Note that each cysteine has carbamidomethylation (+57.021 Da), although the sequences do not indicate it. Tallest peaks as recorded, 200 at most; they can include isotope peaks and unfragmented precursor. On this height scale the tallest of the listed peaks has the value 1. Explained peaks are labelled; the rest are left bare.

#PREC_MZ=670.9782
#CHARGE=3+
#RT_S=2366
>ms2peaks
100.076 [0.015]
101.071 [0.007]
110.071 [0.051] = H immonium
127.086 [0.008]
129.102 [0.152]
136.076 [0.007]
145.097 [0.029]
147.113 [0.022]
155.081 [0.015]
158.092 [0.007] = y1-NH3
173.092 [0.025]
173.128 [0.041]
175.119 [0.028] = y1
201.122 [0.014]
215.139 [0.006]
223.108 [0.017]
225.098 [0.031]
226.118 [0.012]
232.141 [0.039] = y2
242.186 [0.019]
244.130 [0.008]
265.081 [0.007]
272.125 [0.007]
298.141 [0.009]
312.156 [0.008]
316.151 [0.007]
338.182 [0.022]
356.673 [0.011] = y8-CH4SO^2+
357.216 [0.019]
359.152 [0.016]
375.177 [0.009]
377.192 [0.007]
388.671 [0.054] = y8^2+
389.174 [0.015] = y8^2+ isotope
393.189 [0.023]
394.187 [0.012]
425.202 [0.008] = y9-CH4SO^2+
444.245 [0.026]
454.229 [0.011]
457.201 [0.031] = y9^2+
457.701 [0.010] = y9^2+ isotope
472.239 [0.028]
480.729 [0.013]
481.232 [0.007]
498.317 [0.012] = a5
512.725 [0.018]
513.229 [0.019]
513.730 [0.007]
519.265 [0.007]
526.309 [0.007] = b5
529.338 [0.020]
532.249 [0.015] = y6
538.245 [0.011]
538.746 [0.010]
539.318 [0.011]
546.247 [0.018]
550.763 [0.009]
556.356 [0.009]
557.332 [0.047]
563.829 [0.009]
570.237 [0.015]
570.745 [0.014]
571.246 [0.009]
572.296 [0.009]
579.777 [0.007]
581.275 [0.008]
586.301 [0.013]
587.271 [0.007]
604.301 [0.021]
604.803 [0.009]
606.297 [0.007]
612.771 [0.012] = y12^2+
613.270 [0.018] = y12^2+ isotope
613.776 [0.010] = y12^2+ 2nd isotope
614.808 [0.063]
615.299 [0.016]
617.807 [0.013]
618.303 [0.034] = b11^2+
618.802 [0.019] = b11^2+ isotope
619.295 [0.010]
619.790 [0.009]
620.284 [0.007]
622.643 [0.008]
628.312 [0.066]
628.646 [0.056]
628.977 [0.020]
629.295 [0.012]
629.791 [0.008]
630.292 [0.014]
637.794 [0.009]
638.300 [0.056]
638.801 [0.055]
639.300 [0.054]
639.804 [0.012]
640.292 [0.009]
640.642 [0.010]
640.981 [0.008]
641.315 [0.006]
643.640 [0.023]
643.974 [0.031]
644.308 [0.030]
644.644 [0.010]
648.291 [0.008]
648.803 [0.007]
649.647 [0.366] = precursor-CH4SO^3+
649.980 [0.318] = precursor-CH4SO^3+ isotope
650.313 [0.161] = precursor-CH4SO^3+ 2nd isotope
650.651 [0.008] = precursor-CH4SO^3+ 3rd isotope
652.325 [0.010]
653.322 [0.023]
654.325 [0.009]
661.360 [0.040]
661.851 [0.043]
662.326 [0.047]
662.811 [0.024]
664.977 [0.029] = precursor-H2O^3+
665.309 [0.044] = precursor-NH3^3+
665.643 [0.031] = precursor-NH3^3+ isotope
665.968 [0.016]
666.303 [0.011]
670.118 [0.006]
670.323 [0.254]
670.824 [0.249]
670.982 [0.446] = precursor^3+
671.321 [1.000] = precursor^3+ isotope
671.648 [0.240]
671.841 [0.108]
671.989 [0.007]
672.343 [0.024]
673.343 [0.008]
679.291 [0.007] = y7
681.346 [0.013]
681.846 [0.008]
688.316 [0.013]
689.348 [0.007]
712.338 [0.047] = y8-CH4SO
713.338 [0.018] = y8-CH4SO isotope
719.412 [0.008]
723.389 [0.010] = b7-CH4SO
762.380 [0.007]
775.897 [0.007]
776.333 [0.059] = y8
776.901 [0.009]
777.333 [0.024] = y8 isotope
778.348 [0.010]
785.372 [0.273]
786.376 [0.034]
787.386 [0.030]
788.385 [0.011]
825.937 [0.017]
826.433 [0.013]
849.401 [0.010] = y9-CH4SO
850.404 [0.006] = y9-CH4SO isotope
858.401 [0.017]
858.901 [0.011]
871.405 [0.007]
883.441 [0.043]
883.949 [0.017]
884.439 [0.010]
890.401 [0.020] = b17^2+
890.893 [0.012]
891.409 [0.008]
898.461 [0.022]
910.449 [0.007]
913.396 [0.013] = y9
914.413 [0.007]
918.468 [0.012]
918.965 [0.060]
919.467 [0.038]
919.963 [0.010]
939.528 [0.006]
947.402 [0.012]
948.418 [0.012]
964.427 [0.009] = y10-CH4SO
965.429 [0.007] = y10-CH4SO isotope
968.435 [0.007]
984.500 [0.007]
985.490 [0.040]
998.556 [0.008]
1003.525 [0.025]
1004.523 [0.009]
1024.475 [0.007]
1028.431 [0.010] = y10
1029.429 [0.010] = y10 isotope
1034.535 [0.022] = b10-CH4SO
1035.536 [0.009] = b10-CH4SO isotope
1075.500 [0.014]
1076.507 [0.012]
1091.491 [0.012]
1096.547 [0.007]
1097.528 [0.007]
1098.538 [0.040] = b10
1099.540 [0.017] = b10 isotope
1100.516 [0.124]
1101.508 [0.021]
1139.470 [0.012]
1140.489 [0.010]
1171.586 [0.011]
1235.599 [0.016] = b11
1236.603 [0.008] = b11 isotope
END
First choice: NRGVVM[Oxidation]NPVDHPM[Oxidation]GGGEGR [very likely]
Formula: C80H131N29O28S2; Monoisotopic mass: 2009.9160 Da; Precursor error: -1.6 ppm; Cleavages seen: 9 of 18; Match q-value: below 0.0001; Order not fixed by the main ion series: N1-V5, M6-N7, P8-V9, G14-E17
Likely also present: IKDSLPTGSMHR (2+), giving b2 242.186, b3 357.216, b4 444.245, b5 557.332, y5 587.271, y6 688.316, y7 785.372, y8 898.461, y9 985.490, y10 1100.516

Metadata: Proteins were digested with trypsin. Recorded with HCD fragmentation (instrument: Orbitrap Exploris 480).